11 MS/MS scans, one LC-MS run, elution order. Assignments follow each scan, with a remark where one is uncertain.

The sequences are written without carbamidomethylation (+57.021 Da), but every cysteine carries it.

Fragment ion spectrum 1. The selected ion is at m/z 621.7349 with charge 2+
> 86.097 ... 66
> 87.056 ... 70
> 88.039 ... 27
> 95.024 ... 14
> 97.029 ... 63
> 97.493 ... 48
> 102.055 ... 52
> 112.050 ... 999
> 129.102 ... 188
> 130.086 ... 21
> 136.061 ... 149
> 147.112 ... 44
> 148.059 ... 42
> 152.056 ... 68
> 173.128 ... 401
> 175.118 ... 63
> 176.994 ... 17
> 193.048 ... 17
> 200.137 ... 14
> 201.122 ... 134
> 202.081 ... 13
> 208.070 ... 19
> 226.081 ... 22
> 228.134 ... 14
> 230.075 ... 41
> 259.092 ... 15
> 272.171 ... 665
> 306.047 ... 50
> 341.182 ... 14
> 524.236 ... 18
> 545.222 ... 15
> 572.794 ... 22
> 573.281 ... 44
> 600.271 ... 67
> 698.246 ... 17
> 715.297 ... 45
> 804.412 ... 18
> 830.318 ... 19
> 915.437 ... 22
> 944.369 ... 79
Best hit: SINDDGS[+79.9663]SDPR, probability 35% / SLNDDGS[+79.9663]SDPR, probability 35% / SINDDGSS[+79.9663]DPR, probability 30%
What each peak is (best match): imm(L/I) at 86.097, imm(N) at 87.056, imm(D) at 88.039, a2 at 173.128, y1 at 175.118, int IN-CO at 200.137, b2 at 201.122, int ND-CO at 202.081, int IN at 228.134, int ND at 230.075, y2 at 272.171, b5 at 545.222, y6-H3PO4 at 600.271, y6 at 698.246, y7-H3PO4 at 715.297, y8-H3PO4 at 830.318, y9-H3PO4 at 944.369

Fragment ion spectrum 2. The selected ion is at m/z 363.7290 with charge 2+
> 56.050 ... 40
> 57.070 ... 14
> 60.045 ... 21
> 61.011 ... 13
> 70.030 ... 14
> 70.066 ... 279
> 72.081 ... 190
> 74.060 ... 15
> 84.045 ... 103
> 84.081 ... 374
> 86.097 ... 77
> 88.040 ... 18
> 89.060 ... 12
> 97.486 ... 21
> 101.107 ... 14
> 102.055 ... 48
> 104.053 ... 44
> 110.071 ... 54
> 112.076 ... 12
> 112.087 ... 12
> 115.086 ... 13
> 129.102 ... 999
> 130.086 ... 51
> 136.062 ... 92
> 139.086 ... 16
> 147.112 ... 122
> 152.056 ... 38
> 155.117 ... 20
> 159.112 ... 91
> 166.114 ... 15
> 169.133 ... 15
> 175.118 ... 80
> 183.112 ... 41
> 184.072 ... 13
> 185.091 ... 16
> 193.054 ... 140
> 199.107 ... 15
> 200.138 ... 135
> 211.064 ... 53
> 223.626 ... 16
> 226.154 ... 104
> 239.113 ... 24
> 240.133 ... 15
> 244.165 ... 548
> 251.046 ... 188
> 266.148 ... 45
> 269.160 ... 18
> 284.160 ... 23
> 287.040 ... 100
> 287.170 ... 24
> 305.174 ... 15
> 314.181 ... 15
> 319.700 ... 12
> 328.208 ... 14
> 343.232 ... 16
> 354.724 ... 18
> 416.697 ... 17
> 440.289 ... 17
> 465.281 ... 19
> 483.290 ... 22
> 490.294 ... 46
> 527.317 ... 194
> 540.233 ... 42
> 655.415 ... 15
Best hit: AKSPVPK, probability 99%
Calculated monoisotopic mass: 725.4436 Da
Mass error: -0.2 ppm
Backbone bonds with an ion: 6 of 6
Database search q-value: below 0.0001
What each peak is: imm(S) at 60.045, imm(P) at 70.066, imm(V) at 72.081, imm(K-NH3) at 84.081, imm(K) at 101.107, y1-H2O at 129.102, y1-NH3 at 130.086, y1 at 147.112, b2-NH3 at 183.112, b2 at 200.138, y2-H2O at 226.154, y2 at 244.165, int SPV-H2O at 266.148, b3-H2O at 269.160, int SPV at 284.160, b3 at 287.170, y6-NH3++ at 319.700, y6++ at 328.208, y3 at 343.232, precursor-H2O++ at 354.724, y4 at 440.289, b5-H2O at 465.281, b5 at 483.290, y5 at 527.317, y6 at 655.415

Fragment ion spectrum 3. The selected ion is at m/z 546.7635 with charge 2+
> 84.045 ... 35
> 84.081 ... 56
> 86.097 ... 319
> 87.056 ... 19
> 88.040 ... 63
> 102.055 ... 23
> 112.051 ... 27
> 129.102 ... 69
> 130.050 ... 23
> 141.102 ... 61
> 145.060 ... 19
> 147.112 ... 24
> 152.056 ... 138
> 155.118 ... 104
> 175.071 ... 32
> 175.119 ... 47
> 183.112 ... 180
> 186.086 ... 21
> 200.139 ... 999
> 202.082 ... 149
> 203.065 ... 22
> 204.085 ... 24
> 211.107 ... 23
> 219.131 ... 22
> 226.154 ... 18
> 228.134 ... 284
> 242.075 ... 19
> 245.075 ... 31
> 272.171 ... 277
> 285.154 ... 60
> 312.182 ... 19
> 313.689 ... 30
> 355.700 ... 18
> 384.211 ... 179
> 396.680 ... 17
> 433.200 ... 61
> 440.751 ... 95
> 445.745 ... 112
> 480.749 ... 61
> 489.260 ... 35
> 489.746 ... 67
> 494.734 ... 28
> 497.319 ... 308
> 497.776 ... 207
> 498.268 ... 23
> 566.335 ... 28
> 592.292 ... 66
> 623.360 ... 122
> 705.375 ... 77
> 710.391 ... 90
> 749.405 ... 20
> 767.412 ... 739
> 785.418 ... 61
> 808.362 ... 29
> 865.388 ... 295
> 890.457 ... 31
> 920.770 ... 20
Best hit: NLGSGS[+79.9663]PKPR, probability 99%
Calculated monoisotopic mass: 1091.5125 Da
Mass error: -0.0 ppm
Backbone bonds with an ion: 6 of 9
What each peak is: imm(K-NH3) at 84.081, imm(L/I) at 86.097, a1 at 87.056, int GS at 145.060, y1 at 175.119, a2 at 200.139, int GSG at 202.082, b2-NH3 at 211.107, int PK at 226.154, b2 at 228.134, y2 at 272.171, b3 at 285.154, y6-H3PO4++ at 312.182, y7-H3PO4++ at 355.700, y8-H3PO4++ at 384.211, y8++ at 433.200, y9-H3PO4++ at 440.751, y9++ at 489.746, y4 at 497.319, precursor-H3PO4++ at 497.776, y5-H3PO4 at 566.335, y6-H3PO4 at 623.360, y7-H3PO4 at 710.391, y8-H3PO4 at 767.412, y7 at 808.362, y8 at 865.388

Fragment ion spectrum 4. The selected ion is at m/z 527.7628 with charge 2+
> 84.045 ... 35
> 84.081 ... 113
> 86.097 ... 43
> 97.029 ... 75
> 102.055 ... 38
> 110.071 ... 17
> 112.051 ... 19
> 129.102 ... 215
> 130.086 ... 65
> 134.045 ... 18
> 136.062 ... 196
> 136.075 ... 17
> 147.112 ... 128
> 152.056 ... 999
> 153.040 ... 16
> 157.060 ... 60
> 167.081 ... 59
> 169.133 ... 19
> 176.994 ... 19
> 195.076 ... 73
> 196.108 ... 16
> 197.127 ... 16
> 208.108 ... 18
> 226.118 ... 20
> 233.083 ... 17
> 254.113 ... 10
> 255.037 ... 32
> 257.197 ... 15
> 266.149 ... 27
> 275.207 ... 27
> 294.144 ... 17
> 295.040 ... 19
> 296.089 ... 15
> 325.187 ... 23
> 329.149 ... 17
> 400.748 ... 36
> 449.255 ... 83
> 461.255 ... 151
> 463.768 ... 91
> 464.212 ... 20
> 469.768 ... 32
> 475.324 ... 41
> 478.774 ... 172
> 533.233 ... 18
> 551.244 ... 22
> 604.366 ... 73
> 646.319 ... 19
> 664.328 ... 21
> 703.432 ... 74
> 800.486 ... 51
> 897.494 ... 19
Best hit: SS[+79.9663]PVESLKK, probability 80% / S[+79.9663]SPVESLKK, probability 20%
What each peak is (best match): imm(E-H2O) at 84.045, imm(K-NH3) at 84.081, imm(L/I) at 86.097, imm(E) at 102.055, y1-H2O at 129.102, y1-NH3 at 130.086, y1 at 147.112, b2-H3PO4 at 157.060, b3-H3PO4 at 254.113, b2 at 255.037, y2-H2O at 257.197, y2 at 275.207, y7++ at 400.748, y4 at 475.324, precursor-H3PO4++ at 478.774, y5 at 604.366, y6 at 703.432, y7 at 800.486

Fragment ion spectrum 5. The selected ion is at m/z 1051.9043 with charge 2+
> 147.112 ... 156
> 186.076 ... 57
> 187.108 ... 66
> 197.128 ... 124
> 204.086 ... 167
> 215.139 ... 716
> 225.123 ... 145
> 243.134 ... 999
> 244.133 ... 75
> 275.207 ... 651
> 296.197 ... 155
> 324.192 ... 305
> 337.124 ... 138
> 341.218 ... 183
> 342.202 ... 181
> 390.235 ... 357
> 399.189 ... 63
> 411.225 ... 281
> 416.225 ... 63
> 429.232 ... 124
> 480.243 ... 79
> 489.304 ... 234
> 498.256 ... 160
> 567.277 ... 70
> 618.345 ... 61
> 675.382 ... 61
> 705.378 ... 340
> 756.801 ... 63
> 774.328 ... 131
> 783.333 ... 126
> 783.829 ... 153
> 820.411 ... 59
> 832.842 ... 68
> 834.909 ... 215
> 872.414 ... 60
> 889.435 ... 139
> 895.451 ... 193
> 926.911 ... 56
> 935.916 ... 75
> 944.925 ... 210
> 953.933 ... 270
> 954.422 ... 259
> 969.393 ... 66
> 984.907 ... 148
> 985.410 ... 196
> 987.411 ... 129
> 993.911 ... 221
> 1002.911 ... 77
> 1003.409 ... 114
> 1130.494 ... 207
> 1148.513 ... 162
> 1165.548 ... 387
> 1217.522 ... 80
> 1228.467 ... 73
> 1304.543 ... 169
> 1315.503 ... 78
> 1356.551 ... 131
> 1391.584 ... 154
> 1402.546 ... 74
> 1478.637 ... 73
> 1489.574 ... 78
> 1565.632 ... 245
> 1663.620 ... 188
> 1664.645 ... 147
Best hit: ELVSSSSS[+79.9663]GSDS[+79.9663]DSEVDKK, probability 75% / ELVSSSS[+79.9663]SGSDS[+79.9663]DSEVDKK, probability 10% / ELVSSSSSGS[+79.9663]DS[+79.9663]DSEVDKK, probability 10%
What each peak is (best match): y1 at 147.112, int VS at 187.108, a2 at 215.139, b2-H2O at 225.123, b2 at 243.134, y2 at 275.207, b3-H2O at 324.192, b3 at 342.202, y3 at 390.235, b4-H2O at 411.225, b4 at 429.232, y4 at 489.304, b5-H2O at 498.256, y5 at 618.345, y6 at 705.378, y7 at 820.411, y8-H3PO4 at 889.435, y8-H2O at 969.393, y8 at 987.411, precursor-H3PO4++ at 1002.911, precursor-H3PO4++ 13C at 1003.409, y11-H3PO4 at 1148.513, y11-H2O at 1228.467, y12-H3PO4 at 1315.503, y13-H3PO4 at 1402.546, y14-H3PO4 at 1489.574, y16-H3PO4 at 1663.620

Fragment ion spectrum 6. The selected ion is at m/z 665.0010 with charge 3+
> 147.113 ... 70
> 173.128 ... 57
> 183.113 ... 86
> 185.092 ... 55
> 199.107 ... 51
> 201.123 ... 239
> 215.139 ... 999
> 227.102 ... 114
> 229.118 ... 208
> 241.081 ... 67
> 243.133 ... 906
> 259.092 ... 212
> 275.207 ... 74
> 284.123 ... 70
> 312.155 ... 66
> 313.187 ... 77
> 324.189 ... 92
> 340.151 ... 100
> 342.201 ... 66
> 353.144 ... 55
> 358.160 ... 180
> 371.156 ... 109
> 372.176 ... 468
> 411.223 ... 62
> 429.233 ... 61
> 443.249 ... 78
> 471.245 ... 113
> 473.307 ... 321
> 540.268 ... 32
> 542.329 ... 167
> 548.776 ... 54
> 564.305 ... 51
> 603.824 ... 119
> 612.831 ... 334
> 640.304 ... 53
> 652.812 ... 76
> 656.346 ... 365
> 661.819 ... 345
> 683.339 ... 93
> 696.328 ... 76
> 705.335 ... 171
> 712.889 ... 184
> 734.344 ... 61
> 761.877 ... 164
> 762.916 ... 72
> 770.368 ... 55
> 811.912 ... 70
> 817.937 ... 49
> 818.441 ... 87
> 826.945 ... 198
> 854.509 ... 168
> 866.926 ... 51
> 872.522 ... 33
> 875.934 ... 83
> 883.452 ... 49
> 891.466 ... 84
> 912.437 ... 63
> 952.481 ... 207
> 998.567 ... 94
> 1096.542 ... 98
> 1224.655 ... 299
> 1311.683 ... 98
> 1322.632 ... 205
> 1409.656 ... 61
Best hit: IEEVLSPEGSPSKS[+79.9663]PTKK, probability 98%
Calculated monoisotopic mass: 1991.9817 Da
Mass error: -0.2 ppm
Backbone bonds with an ion: 11 of 17
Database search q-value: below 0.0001
What each peak is: y1 at 147.113, int LS-CO at 173.128, int LS-H2O at 183.113, int SP at 185.092, int PT at 199.107, int LS at 201.123, a2 at 215.139, int PE at 227.102, int EV at 229.118, int EE-H2O at 241.081, b2 at 243.133, int EE at 259.092, y2 at 275.207, int PEG at 284.123, int PSK at 313.187, int EVL-H2O at 324.189, int EEV-H2O at 340.151, int EVL at 342.201, int EEV at 358.160, int SPEG at 371.156, b3 at 372.176, int EVLS at 429.233, a4 at 443.249, b4 at 471.245, y4 at 473.307, y5-H3PO4 at 542.329, y10++ at 548.776, y11-H3PO4++ at 564.305, y12-H3PO4++ at 612.831, y5 at 640.304, y12-H2O++ at 652.812, y13-H3PO4++ at 656.346, y12++ at 661.819, y13-H2O++ at 696.328, y13++ at 705.335, y14-H3PO4++ at 712.889, y14++ at 761.877, y16-H3PO4++ at 826.945, y8-H3PO4 at 854.509, y16-H2O++ at 866.926, y16++ at 875.934, y17-H3PO4++ at 891.466, y8 at 952.481, y10-H3PO4 at 998.567, y10 at 1096.542, y12-H3PO4 at 1224.655, y13-H3PO4 at 1311.683, y12 at 1322.632, y13 at 1409.656

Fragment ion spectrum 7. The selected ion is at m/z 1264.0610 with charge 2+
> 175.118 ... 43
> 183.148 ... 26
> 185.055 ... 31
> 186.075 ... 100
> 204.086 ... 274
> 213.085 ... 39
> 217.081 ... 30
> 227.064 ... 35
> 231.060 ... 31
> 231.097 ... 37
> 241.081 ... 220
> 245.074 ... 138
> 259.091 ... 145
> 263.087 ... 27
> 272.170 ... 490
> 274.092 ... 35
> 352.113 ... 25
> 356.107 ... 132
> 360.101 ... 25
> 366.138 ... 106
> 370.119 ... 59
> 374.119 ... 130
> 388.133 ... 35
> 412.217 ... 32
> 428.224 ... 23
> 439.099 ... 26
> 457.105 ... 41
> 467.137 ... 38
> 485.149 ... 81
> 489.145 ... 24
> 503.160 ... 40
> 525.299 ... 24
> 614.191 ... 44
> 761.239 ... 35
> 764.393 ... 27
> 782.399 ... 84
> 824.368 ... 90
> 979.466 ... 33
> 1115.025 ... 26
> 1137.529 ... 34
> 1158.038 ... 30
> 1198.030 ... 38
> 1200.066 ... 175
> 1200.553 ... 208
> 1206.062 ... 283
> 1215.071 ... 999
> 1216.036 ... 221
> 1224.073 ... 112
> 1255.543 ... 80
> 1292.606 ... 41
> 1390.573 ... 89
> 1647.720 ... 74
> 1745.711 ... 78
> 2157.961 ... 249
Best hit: GGSPIIQEPEEPSEHREESS[+79.9663]PR, probability 85%
Calculated monoisotopic mass: 2526.1024 Da
Mass error: +2.0 ppm
Backbone bonds with an ion: 6 of 21
What each peak is: y1 at 175.118, int SE at 217.081, int EE-CO at 231.097, int EE-H2O at 241.081, int EE at 259.091, y2 at 272.170, b5 at 412.217, y4-H3PO4 at 428.224, b6 at 525.299, b8-H2O at 764.393, b8 at 782.399, y14-H3PO4++ at 824.368, y8-H3PO4 at 979.466, b11 at 1137.529, y20-H3PO4++ at 1158.038, y20-H2O++ at 1198.030, precursor-H3PO4++ at 1215.071, precursor-NH3++ at 1255.543, y11-H3PO4 at 1292.606, y11 at 1390.573, y14-H3PO4 at 1647.720, y14 at 1745.711, b20-H3PO4 at 2157.961

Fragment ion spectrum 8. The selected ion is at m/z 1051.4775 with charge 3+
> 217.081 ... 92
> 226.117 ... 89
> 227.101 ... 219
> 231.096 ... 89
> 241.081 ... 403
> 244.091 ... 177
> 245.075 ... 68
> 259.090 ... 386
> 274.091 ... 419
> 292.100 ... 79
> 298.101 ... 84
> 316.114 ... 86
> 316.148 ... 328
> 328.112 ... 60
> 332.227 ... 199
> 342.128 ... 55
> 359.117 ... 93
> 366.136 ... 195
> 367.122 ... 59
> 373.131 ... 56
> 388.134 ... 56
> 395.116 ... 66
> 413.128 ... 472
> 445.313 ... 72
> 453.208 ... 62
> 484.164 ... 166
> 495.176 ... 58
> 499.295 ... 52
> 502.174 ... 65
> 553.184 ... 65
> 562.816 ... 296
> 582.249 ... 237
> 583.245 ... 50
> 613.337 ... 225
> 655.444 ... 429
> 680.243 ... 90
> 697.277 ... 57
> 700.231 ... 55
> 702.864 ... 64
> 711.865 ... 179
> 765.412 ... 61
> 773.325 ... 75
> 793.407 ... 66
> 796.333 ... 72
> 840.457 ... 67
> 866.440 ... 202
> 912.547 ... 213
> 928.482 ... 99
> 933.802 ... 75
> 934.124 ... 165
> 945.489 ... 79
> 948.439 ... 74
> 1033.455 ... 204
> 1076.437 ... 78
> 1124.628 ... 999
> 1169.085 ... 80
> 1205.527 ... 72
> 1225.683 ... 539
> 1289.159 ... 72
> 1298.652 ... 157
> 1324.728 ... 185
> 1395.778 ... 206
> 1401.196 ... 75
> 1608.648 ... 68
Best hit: EEGDASEDS[+79.9663]PLSSASSQAVTPDEQPILGKK, probability 60% / EEGDASEDSPLS[+79.9663]SASSQAVTPDEQPILGKK, probability 10% / EEGDASEDSPLSSAS[+79.9663]SQAVTPDEQPILGKK, probability 10% / EEGDASEDSPLSSASS[+79.9663]QAVTPDEQPILGKK, probability 5%
What each peak is (best match): int SE at 217.081, int QP at 226.117, a2 at 231.096, b2-H2O at 241.081, int GDA at 244.091, int ED at 245.075, b2 at 259.090, b3-H2O at 298.101, b3 at 316.114, y3 at 332.227, int PDE at 342.128, int DEQ at 373.131, b4-H2O at 413.128, y4 at 445.313, b5-H2O at 484.164, b5 at 502.174, y10++ at 562.816, y11++ at 613.337, y6 at 655.444, b7-H2O at 700.231, y16-H2O++ at 840.457, y8 at 912.547, y18++ at 928.482, y10 at 1124.628, y23-H3PO4++ at 1169.085, y11 at 1225.683, y12 at 1324.728, y13 at 1395.778

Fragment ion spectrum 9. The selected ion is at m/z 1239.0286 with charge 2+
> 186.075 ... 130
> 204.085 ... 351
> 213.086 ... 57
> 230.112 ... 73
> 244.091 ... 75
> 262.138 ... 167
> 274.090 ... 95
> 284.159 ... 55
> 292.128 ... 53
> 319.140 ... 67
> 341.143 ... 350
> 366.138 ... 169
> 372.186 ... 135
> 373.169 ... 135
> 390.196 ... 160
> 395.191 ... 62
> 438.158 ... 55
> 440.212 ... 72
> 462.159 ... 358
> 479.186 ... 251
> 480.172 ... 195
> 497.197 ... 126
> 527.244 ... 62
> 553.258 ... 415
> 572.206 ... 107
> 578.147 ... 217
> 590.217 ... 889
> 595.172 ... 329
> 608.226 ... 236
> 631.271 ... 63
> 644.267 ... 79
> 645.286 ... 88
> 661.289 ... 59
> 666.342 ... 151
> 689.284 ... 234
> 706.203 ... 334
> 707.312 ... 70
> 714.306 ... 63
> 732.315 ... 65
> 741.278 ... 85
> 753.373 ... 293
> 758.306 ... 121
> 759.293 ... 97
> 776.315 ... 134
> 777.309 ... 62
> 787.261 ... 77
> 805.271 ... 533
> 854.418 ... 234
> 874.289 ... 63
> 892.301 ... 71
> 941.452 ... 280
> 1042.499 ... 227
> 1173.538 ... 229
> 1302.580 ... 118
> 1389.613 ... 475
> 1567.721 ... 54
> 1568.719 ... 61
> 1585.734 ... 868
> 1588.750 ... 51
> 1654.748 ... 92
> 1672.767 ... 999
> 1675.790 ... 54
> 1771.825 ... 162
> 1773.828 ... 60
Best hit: [-17.0265]-QSS[+79.9663]PDQVSPVSEMTSTSLYQDK, probability 75% / [-17.0265]-QS[+79.9663]SPDQVSPVSEMTSTSLYQDK, probability 20%
What each peak is (best match): int PD at 213.086, int DQ at 244.091, y2 at 262.138, int VSP at 284.159, int YQ at 292.128, int PDQ at 341.143, y3-H2O at 372.186, y3-NH3 at 373.169, y3 at 390.196, int PDQV at 440.212, b5-H3PO4 at 480.172, int PDQVS at 527.244, y4 at 553.258, b5 at 578.147, b6-H3PO4 at 608.226, int PVSEMT at 645.286, y5 at 666.342, b6 at 706.203, y6 at 753.373, b7-H2O at 787.261, b7 at 805.271, y7 at 854.418, b8-H2O at 874.289, b8 at 892.301, y8 at 941.452, y9 at 1042.499, y10 at 1173.538, y11 at 1302.580, y12 at 1389.613, y14-H2O at 1567.721, y14-NH3 at 1568.719, y14 at 1585.734, y15-H2O at 1654.748, y15 at 1672.767, y16 at 1771.825

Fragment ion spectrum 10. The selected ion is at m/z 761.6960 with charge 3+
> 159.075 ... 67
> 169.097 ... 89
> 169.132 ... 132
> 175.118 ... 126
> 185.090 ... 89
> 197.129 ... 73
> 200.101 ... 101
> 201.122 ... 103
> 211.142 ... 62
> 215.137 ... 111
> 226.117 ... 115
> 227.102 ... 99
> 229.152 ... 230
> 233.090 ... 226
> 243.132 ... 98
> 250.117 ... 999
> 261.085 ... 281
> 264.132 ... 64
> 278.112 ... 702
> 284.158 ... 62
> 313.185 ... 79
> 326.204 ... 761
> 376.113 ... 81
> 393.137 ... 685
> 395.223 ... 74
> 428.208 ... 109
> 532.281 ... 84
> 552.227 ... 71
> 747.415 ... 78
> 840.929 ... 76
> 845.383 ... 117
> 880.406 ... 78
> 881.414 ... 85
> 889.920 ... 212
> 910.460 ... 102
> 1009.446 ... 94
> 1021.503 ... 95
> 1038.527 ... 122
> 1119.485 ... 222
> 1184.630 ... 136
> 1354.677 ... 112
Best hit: NYDIGAALDTIQYSKHS[+79.9663]PPL, probability 80% / NYDIGAALDTIQYS[+79.9663]KHSPPL, probability 10%
What each peak is (best match): int TI-H2O at 197.129, int GAA at 200.101, y2-H2O at 211.142, int TI at 215.137, y2 at 229.152, a2 at 250.117, b2-NH3 at 261.085, b2 at 278.112, int IGAA at 313.185, y3 at 326.204, b3-NH3 at 376.113, b3 at 393.137, y4-H3PO4 at 395.223, y5-H3PO4 at 532.281, y7-H3PO4 at 747.415, y7 at 845.383, y9-H3PO4 at 1038.527, y9-NH3 at 1119.485

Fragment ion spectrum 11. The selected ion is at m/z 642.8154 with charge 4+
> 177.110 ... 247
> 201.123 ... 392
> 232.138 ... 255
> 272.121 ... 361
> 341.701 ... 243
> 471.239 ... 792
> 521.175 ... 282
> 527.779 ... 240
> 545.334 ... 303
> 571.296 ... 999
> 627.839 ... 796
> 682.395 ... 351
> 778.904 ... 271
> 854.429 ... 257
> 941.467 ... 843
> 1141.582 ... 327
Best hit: DGVAKVS[+79.9663]FEDSVISLSGDHSIIGR, probability 65% / DGVAKVSFEDS[+79.9663]VISLSGDHSIIGR, probability 25%
What each peak is (best match): int IS at 201.123, y2 at 232.138, b3 at 272.121, y6++ at 341.701, y9++ at 471.239, y10++ at 527.779, y5 at 545.334, y11++ at 571.296, y12++ at 627.839, y6 at 682.395, y8 at 854.429, y9 at 941.467, y11 at 1141.582

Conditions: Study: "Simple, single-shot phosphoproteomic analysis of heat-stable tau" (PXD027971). Species in the dataset: Macaca mulatta and Rattus norvegicus. The study develops an antibody-free, single-shot LC-MS/MS method to profile phosphorylation across the whole heat-stable tau protein, first in young versus aged rat frontal cortex and then in rhesus macaque prefrontal cortex. Macaques of different ages, young (<18 years) and aged (>18 years), including an aged animal with known low tau phosphorylation, were analysed. Each sample was run as total lysate and after TiO2 phosphopeptide enrichment, using either DTT or TCEP reduction. The sample: material: dorsolateral prefrontal cortex; time: 19.5 years of age; age group: aged, low tau phosphorylation; extract: heat-stable fraction, TiO2 phosphopeptide enrichment. The proteins had been digested by trypsin. Instrument = Q Exactive.